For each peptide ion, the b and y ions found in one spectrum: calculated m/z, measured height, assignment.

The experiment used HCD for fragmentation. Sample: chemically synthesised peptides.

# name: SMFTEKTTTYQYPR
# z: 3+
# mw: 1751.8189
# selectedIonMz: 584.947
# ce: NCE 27
M/Z       Height    annotation
=============================
175.119   0.012     y(1)+
218.121   0.004     y(3)++
219.080   0.193     b(2)+
272.172   0.061     y(2)+
282.150   0.014     y(4)++
363.682   0.030     y(5)++
366.148   0.029     b(3)+
435.235   0.142     y(3)+
467.196   0.004     b(4)+
563.294   0.207     y(4)+
579.301   0.121     y(9)++
643.822   0.072     y(10)++
694.346   0.326     y(11)++
726.357   0.146     y(5)+
767.880   1.000     y(12)++
825.381   0.019     b(7)+
827.405   0.087     y(6)+
833.401   0.020     y(13)++
926.429   0.014     b(8)+
928.452   0.082     y(7)+
1027.476  0.027     b(9)+
1029.500  0.121     y(8)+
1157.595  0.015     y(9)+
1190.540  0.006     b(10)+
1286.638  0.005     y(10)+
//

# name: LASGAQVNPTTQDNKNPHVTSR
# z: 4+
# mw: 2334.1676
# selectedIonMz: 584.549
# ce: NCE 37
M/Z       Height    annotation
=============================
175.119   0.113     y(1)+
185.128   0.431     b(2)+
262.151   0.082     y(2)+
272.160   0.045     b(3)+
300.167   0.095     y(5)++
329.182   0.029     b(4)+
348.693   0.144     y(6)++
363.199   0.409     y(3)+
400.219   0.042     b(5)+
405.714   0.042     y(7)++
462.267   0.280     y(4)+
466.236   0.040     y(12)+++
469.762   0.034     y(8)++
499.918   0.014     y(13)+++
526.783   0.086     y(9)++
528.278   0.060     b(6)+
532.269   0.276     y(14)+++
570.284   0.060     y(15)+++
584.297   0.151     y(10)++
599.326   0.130     y(5)+
627.346   0.036     b(7)+
648.326   0.076     y(11)++
696.379   1.000     y(6)+
698.850   0.255     y(12)++
741.368   0.053     y(21)+++
741.389   0.053     b(8)+
749.374   0.162     y(13)++
797.900   0.635     y(14)++
810.422   0.373     y(7)+
854.922   0.244     y(15)++
904.456   0.081     y(16)++
938.517   0.060     y(8)+
1052.560  0.130     y(9)+
1167.587  0.127     y(10)+
1168.596  0.068     b(12)+
1295.645  0.061     y(11)+
1396.693  0.054     y(12)+
1397.666  0.050     b(14)+
1497.740  0.018     y(13)+
//

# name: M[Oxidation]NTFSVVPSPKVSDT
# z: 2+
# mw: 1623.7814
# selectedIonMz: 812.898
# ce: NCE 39
M/Z       Height    annotation
=============================
120.066   0.024     y(1)+
262.086   1.000     b(2)+
322.124   0.017     y(3)+
363.133   0.412     b(3)+
415.716   0.004     y(8)++
421.193   0.027     y(4)+
510.202   0.026     b(4)+
549.288   0.072     y(5)+
646.341   0.468     y(6)+
733.373   0.047     y(7)+
830.425   0.173     y(8)+
929.494   0.053     y(9)+
1028.562  0.008     y(10)+
1115.594  0.017     y(11)+
1262.663  0.010     y(12)+
1363.710  0.003     y(13)+
//

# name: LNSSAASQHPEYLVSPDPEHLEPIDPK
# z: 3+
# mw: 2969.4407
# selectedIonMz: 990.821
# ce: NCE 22
M/Z       Height    annotation
=============================
147.113   0.022     y(1)+
228.134   0.047     b(2)+
244.166   1.000     y(2)+
569.329   0.096     y(5)+
587.809   0.177     y(10)++
693.849   0.111     y(12)++
699.836   0.047     b(13)++
737.365   0.088     y(13)++
786.899   0.033     y(14)++
792.886   0.071     b(15)++
896.422   0.104     b(9)+
1038.020  0.081     y(18)++
1106.550  0.053     y(19)++
1174.610  0.050     y(10)+
1201.567  0.112     b(22)++
1214.095  0.083     y(21)++
1364.148  0.834     b(25)++
1386.690  0.071     y(12)+
1473.722  0.048     y(13)+
1497.733  0.037     b(14)+
//

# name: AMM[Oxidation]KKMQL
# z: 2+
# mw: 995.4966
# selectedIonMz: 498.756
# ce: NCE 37
M/Z       Height    annotation
=============================
132.102   0.448     y(1)+
203.085   1.000     b(2)+
324.199   0.056     y(5)++
350.120   0.212     b(3)+
369.179   0.107     b(6)++
391.201   0.167     y(3)+
397.717   0.310     y(6)++
463.237   0.343     y(7)++
478.215   0.071     b(4)+
519.296   0.816     y(4)+
606.310   0.093     b(5)+
647.391   0.864     y(5)+
737.351   0.120     b(6)+
794.426   0.452     y(6)+
//

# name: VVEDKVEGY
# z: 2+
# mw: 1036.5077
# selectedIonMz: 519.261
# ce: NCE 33
M/Z       Height    annotation
=============================
182.081   0.159     y(1)+
199.144   0.478     b(2)+
239.103   0.143     y(2)+
328.187   0.020     b(3)+
368.145   0.021     y(3)+
443.214   0.020     b(4)+
467.214   0.039     y(4)+
469.727   0.026     y(8)++
571.309   0.137     b(5)+
595.309   0.127     y(5)+
670.377   0.041     b(6)+
710.336   0.262     y(6)+
799.420   0.059     b(7)+
839.378   1.000     y(7)+
856.441   0.027     b(8)+
938.447   0.257     y(8)+
//